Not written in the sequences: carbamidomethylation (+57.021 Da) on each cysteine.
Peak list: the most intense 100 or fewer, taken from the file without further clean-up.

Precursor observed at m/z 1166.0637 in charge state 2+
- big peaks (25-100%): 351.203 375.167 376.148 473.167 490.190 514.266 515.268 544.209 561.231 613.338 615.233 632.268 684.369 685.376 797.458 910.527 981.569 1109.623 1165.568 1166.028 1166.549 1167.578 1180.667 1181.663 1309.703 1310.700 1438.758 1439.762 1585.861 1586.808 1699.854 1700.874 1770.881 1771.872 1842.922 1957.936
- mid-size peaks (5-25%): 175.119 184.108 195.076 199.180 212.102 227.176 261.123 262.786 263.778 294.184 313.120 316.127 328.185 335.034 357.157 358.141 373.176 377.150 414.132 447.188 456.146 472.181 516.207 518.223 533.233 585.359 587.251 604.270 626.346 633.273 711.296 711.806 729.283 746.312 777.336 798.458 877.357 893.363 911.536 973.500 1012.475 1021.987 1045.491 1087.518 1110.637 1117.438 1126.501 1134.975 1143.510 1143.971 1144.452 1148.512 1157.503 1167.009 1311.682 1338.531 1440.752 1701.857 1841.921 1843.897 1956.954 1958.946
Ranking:
1) NPYDAANFEEAQALIAVYGFK	very high, 99%
Modifications: none | Share of listed intensity explained: 64% | Backbone bonds with an ion: 18 of 20 | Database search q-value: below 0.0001 | From protein: beta-N-acetylhexosaminidase (BATR1942_19470, A0ABM5M3L6) | Residues: 564-584 | Residues the ladder does not order: N1-P2, F20-K21
Explained peaks: 184.108: a2 | 195.076: b2-NH3 | 199.180: internal LI-CO | 212.102: b2 | 227.176: internal LI | 261.123: internal PY | 294.184: y2 | 351.203: y3 | 357.157: b3-H2O | 358.141: b3-NH3 | 375.167: b3 | 376.148: internal PYD | 377.150: internal PYD isotope | 447.188: internal PYDA | 472.181: b4-H2O | 473.167: b4-NH3 | 490.190: b4 | 514.266: y4 | 515.268: y4 isotope | 518.223: internal PYDAA | 533.233: a5 | 544.209: b5-NH3 | 561.231: b5 | 604.270: a6 | 613.338: y5 | 615.233: b6-NH3 | 632.268: b6 | 633.273: b6 isotope | 684.369: y6 | 685.376: y6 isotope | 729.283: b7-NH3 | 746.312: b7 | 797.458: y7 | 798.458: y7 isotope | 893.363: b8 | 910.527: y8 | 911.536: y8 isotope | 981.569: y9 | 1109.623: y10 | 1180.667: y11 | 1181.663: y11 isotope | 1309.703: y12 | 1310.700: y12 isotope | 1438.758: y13 | 1439.762: y13 isotope | 1699.854: y15 | 1770.881: y16 | 1771.872: y16 isotope | 1841.921: y17 | 1842.922: y17 isotope | 1956.954: y18

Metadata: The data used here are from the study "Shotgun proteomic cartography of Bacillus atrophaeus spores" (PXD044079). The origin of the sample is Bacillus atrophaeus ATCC 9372. Shotgun proteomics was used to catalogue the proteome of Bacillus atrophaeus spores, a biological indicator used to test decontamination procedures. Four spore protein samples were analysed. The sample: strain: ATCC 9372; material: spores; extract: SDS-PAGE single band, trypsin digest. Proteolysis was carried out with trypsin. Measurements were performed with Q Exactive HF as the instrument.